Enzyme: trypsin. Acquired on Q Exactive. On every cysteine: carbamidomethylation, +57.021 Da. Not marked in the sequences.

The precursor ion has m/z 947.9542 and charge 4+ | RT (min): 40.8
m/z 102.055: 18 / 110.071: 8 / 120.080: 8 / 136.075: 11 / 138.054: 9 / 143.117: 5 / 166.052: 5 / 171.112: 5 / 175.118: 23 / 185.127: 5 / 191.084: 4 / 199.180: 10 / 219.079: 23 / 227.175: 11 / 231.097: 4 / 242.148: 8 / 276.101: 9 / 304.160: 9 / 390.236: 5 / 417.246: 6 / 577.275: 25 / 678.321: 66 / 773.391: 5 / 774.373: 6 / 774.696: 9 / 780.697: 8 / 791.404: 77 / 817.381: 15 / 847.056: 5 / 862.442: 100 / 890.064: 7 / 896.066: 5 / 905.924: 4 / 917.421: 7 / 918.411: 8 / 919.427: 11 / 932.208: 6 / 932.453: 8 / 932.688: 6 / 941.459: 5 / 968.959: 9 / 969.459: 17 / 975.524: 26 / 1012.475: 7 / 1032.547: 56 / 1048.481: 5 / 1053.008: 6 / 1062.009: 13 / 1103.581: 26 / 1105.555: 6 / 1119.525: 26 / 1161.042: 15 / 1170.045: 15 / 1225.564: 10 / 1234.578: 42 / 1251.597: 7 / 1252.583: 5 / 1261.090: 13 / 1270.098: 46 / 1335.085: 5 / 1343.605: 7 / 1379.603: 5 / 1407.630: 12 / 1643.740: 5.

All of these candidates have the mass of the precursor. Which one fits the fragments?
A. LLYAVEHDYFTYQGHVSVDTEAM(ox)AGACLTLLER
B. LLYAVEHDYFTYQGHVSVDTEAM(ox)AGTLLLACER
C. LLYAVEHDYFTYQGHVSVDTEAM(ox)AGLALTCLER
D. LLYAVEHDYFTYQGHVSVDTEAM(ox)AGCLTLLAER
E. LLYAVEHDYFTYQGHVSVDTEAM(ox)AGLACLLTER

Answer: C
The b and y ion matches total 22 for A, 21 for B, 25 for C, 21 for D and 23 for E.

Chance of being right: 0.99
Ions assigned: imm(E) (102.055); imm(H) (110.071); imm(F) (120.080); imm(Y) (136.075); internal-AV-CO (143.117); internal-AV (171.112); y1 (175.118); internal-LA (185.127); internal-AM(ox)-CO (191.084); a2 (199.180); internal-AM(ox) (219.079); b2 (227.175); internal-TE (231.097); internal-AGL (242.148); internal-M(ox)AG (276.101); y2 (304.160); b3 (390.236); y3 (417.246); y4 (577.275); y5 (678.321); y6-H2O (773.391); y6-NH3 (774.373); y6 (791.404); b22^3 (847.056); y7 (862.442); b23^3 (896.066); b15^2 (919.427); b8 (941.459); b16^2 (968.959); b16^2 M+1 (969.459); y8 (975.524); b17^2 (1012.475); y9 (1032.547); b18-H2O^2 (1053.008); b18^2 (1062.009); y10 (1103.581); b19^2 (1119.525); b20-H2O^2 (1161.042); b20^2 (1170.045); b21-H2O^2 (1225.564); b21^2 (1234.578); b10 (1251.597); b22-H2O^2 (1261.090); b23-NH3^2 (1335.085); b23^2 (1343.605); b25^2 (1407.630)